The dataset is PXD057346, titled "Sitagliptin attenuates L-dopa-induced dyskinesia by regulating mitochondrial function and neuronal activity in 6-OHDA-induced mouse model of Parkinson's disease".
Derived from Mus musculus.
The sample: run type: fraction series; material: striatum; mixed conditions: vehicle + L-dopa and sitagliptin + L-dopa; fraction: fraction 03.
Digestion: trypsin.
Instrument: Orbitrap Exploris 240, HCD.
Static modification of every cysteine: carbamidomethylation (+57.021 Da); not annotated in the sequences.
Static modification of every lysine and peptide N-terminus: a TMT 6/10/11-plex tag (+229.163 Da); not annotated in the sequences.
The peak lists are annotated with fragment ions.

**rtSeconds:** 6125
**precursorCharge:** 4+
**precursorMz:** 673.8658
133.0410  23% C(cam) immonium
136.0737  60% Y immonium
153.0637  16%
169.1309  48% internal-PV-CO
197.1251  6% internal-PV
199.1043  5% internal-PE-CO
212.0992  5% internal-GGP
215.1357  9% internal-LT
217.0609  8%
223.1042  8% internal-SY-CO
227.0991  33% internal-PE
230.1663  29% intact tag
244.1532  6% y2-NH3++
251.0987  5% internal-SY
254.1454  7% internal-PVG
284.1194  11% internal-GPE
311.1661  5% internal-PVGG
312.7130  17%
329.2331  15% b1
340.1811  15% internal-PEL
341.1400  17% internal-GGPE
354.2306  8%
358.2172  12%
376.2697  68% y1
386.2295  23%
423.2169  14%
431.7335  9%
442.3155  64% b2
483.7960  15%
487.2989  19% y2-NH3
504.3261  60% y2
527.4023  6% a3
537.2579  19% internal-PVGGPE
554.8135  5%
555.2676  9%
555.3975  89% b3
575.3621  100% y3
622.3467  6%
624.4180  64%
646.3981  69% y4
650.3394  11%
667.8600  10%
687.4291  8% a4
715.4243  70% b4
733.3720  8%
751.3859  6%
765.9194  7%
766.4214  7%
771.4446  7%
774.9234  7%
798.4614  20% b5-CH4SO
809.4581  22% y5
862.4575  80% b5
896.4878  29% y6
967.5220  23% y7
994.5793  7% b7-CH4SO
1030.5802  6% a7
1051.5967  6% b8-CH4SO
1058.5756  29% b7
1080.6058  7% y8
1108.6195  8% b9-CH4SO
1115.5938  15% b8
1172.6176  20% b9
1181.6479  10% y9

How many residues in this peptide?
Its length is 21 residues.

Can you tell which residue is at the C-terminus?
Lysine, i.e. K.

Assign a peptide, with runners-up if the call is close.
#1 VLICM(ox)PVGGPELTLASYAAQK | almost certain, 99%

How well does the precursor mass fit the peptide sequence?
The error is -15.0 ppm, given a calculated m/z of 673.8759.

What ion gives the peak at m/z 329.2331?
m/z 329.2331 is b1: the first residue (V), charge 1+.